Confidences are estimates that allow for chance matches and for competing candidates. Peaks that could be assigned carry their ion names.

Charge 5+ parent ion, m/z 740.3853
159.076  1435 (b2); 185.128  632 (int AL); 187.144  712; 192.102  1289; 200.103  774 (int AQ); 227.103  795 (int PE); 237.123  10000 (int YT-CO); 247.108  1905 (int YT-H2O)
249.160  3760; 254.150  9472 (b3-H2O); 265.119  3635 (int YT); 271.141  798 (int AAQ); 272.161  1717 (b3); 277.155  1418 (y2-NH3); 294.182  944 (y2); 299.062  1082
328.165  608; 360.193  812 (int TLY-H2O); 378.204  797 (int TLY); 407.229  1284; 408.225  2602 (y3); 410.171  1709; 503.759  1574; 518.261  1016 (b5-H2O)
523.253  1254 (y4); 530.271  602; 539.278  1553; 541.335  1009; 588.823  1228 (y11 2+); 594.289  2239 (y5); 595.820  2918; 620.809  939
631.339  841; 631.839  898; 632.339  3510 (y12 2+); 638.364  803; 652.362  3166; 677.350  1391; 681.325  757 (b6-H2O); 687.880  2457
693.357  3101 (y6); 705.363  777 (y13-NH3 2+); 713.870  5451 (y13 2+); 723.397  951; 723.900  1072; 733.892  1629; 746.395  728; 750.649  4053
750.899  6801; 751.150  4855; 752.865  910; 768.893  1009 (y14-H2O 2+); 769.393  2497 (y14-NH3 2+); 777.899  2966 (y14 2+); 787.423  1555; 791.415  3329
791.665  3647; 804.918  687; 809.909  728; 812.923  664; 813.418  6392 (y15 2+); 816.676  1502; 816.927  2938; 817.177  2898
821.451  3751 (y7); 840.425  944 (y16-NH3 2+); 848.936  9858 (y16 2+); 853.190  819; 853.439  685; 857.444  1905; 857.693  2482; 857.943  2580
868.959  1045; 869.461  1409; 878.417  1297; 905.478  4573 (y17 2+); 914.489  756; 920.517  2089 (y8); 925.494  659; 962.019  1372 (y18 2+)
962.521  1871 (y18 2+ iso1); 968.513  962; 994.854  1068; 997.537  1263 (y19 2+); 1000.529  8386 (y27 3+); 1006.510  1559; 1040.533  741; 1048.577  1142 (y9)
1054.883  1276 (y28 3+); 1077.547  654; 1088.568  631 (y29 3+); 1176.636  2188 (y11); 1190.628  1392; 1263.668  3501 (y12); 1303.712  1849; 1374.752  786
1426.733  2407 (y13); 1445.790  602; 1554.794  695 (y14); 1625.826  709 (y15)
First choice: GTLYTYPENFRAYKALIAAQYSGAQVKVADNFK, near certain, 99%
Modified residues: none | Elemental formula: C171H257N43O49 | Precursor error: -1.1 ppm | Bond coverage: 22 of 32 | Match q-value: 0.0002 | From protein: Elongation factor 1-gamma (eEF1gamma, Q9NJH0) | Taxon: Drosophila melanogaster | Measured neutral mass: 3696.890 Da | Order not fixed by the main ion series: G1-T2, P7-K14, G23-A24, F32-K33

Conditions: The sample comes from Drosophila melanogaster. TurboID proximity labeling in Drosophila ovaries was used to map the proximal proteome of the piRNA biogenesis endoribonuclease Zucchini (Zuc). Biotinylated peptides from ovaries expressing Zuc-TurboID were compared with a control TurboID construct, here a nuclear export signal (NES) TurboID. Recorded for this sample: material: ovary; extract: streptavidin-enriched biotinylated peptides. The protein sample was treated with trypsin for digestion. Mass spectrometer: Orbitrap Eclipse. Fragmentation method: HCD.